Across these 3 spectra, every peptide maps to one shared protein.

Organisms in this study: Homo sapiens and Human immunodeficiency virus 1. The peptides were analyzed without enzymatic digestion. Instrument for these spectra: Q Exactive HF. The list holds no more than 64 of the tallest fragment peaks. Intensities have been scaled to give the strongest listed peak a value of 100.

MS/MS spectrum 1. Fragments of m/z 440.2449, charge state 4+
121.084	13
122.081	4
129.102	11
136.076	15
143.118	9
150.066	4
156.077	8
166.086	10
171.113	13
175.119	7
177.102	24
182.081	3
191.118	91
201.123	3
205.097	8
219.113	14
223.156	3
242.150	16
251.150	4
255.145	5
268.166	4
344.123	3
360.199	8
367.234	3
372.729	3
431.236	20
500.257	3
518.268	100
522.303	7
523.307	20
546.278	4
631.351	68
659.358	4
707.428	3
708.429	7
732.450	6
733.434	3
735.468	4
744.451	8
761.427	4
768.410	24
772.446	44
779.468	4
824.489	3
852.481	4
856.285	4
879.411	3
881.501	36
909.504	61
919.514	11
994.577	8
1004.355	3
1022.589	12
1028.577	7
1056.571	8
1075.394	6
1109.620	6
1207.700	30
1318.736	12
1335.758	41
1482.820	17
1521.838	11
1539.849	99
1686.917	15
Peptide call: AFGFQGRLLHLSAGQR
Confidence: 99%
What each peak is: y1 at 175.119, int FG-28 at 177.102, a2 at 191.118, int LS at 201.123, int FG at 205.097, b2 at 219.113, int LH-28 at 223.156, int LH at 251.150, y3 at 360.199, y4 at 431.236, y5-18 at 500.257, y5 at 518.268, y6 at 631.351, y14-18^2 at 761.427, y7 at 768.410, y8 at 881.501, y9 at 994.577, y11 at 1207.700, y12-17 at 1318.736, y12 at 1335.758, y13 at 1482.820, y14-18 at 1521.838, y14 at 1539.849, y15 at 1686.917

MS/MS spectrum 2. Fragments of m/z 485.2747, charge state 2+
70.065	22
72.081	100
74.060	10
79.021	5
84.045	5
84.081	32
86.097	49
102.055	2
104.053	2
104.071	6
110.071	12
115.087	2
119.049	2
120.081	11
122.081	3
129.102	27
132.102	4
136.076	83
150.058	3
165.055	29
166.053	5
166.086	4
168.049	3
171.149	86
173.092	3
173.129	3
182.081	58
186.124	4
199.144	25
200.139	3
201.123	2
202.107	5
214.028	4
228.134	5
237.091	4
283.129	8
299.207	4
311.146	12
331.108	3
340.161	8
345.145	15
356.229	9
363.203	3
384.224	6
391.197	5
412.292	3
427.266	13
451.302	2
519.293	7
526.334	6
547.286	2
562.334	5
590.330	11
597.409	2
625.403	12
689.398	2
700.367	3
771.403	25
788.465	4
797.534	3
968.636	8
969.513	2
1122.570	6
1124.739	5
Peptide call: VVAKAGVYY
Confidence: 99%
What each peak is: immonium V at 72.081, immonium K-17 at 84.081, immonium Y at 136.076, a2 at 171.149, y1 at 182.081, b2 at 199.144, int AK at 200.139, int AGV at 228.134, int VAK at 299.207, y2 at 345.145, int KAGV at 356.229, int AGVY at 391.197, b5-18 at 451.302, b6 at 526.334, a7 at 597.409, b7 at 625.403, y6 at 700.367, y7 at 771.403, b8 at 788.465

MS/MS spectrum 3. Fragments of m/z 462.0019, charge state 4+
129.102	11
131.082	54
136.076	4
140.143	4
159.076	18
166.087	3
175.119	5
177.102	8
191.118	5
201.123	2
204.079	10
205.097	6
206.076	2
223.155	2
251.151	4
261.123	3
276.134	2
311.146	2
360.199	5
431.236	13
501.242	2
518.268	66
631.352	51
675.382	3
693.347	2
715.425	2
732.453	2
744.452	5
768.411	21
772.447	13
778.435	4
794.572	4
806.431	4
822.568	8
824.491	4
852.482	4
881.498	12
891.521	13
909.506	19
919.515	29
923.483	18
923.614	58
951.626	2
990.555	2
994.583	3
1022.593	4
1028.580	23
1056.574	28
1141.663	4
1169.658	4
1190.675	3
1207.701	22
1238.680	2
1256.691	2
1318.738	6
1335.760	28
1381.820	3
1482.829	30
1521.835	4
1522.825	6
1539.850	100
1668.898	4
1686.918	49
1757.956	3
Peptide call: SAFGFQGRLLHLSAGQR
Confidence: 99%
What each peak is: a2 at 131.082, b2 at 159.076, y1 at 175.119, int FG-28 at 177.102, int LS at 201.123, int FG at 205.097, int LH-28 at 223.155, int LH at 251.151, int FQ at 276.134, y3 at 360.199, y4 at 431.236, y5-17 at 501.242, y5 at 518.268, y6 at 631.352, y7 at 768.411, y8 at 881.498, y9 at 994.583, y11-17 at 1190.675, y11 at 1207.701, y12-17 at 1318.738, y12 at 1335.760, y13 at 1482.829, y14-18 at 1521.835, y14-17 at 1522.825, y14 at 1539.850, y15-18 at 1668.898, y15 at 1686.918, y16 at 1757.956

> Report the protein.
Tumor necrosis factor ligand superfamily member 9 (TNFSF9, P41273, Homo sapiens).

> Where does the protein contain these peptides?
VVAKAGVYY (134-142), SAFGFQGRLLHLSAGQR (195-211), AFGFQGRLLHLSAGQR (196-211).

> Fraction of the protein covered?
26 out of 254 residues (10%).